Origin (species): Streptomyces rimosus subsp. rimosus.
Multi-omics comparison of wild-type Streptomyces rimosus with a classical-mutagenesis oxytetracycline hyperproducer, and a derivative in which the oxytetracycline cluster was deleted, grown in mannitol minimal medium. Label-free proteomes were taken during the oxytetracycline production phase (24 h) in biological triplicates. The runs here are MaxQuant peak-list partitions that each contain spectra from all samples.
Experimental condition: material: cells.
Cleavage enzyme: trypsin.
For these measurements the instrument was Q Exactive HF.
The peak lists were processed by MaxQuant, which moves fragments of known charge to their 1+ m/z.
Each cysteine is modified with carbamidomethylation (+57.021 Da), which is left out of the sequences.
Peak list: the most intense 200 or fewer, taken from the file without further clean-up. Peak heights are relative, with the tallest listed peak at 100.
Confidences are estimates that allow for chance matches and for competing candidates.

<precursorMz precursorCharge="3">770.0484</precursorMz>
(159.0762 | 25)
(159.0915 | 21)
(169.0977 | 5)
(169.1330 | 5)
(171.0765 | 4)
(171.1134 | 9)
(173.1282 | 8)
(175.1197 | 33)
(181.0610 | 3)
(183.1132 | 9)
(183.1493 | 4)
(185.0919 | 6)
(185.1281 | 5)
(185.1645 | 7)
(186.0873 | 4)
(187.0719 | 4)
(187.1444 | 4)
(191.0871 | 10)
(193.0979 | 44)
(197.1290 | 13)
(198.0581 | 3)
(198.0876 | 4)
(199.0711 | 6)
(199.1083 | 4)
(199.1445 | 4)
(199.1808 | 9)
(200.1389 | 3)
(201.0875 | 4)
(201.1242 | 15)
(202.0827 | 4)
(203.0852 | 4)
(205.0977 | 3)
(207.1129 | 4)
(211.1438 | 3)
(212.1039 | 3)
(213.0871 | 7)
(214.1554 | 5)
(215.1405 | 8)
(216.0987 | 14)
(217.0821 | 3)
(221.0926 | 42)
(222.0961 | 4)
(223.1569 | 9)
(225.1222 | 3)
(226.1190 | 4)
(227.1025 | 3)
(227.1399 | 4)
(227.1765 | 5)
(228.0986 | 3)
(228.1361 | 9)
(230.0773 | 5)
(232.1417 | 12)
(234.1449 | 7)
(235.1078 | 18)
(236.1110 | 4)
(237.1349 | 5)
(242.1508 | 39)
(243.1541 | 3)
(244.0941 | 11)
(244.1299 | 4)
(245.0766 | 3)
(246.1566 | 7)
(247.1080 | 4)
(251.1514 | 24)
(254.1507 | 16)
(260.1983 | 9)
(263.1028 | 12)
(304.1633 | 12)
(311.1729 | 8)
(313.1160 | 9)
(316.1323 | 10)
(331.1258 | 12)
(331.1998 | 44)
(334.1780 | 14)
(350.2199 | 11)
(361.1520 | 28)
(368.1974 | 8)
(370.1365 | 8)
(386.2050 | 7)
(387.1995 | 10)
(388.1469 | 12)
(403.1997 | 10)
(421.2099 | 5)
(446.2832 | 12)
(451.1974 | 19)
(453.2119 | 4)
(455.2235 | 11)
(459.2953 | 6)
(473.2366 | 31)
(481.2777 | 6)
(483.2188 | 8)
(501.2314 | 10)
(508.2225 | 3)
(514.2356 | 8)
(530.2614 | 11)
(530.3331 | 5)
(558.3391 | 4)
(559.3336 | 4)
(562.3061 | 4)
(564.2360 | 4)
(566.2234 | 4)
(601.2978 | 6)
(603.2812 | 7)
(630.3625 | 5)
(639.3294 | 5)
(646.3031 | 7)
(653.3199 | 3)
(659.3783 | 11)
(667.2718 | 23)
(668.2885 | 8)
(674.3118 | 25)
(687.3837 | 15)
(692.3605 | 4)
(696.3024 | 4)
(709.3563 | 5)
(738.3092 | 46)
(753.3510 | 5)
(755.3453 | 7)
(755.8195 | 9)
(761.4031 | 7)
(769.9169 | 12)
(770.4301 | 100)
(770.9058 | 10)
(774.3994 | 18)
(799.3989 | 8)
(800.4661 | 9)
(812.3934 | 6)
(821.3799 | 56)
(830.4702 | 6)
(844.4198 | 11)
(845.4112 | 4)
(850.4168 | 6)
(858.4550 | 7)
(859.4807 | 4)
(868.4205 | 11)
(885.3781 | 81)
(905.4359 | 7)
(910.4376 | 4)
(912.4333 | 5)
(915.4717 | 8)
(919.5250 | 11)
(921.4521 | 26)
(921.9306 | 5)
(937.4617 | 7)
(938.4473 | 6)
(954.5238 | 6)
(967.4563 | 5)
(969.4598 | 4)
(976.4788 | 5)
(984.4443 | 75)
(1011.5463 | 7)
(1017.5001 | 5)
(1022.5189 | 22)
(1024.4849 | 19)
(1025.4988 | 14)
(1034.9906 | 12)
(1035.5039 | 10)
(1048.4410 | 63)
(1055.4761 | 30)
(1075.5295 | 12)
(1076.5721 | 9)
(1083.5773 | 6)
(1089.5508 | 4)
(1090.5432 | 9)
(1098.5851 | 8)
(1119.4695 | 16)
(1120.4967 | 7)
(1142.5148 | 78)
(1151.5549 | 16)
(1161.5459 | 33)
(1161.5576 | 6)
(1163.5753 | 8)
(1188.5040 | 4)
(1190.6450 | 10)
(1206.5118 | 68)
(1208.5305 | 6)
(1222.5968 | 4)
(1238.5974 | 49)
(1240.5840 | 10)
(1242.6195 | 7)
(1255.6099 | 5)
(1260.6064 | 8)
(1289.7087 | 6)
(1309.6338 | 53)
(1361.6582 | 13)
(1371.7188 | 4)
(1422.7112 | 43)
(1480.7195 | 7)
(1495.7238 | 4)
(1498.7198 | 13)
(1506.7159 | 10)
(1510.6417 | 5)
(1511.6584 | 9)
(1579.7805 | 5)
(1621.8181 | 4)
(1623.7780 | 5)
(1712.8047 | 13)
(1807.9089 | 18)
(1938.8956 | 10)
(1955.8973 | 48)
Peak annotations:
mz,ion
234.1449,y2 +SK
331.1998,y3 +P
459.2953,y4 +K
530.3331,y5 +A
659.3783,y6 +E
774.3994,y7 +D
1022.5189,y9 +TF
1151.5549,y10 +E
1238.5974,y11 +S
1309.6338,y12 +A
1422.7112,y13 +L
1807.9089,y18
1075.5295,y22^2
159.0762,b2 +TG
216.0987,b3 +G
331.1258,b4 +D
388.1469,b5 +G
501.2314,b6 +I
646.3031,y12-H2O^2
198.0876,b3-H2O
313.1160,b4-H2O
370.1365,b5-H2O
483.2188,b6-H2O
868.4205,b11-H2O
473.2366,a6
186.0873,int(GGA)
228.1361,int(GIG)
230.0773,int(GGD)
Leading candidate: TGGDGIGGASILASETFDEAKPSK [near certain]
Modified residues: none
Matched intensity: 19%
Cleavages seen: 16 of 23
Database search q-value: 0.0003
From protein: Phosphoribosylformylglycinamidine synthase subunit PurL (purL, A0ABY3Z3V4)
Residues: 222-245
Species: Streptomyces rimosus
Measured neutral mass: 2307.123 Da
Residues whose order the peaks leave open: T1-G2, G7-I11, T16-F17, S23-K24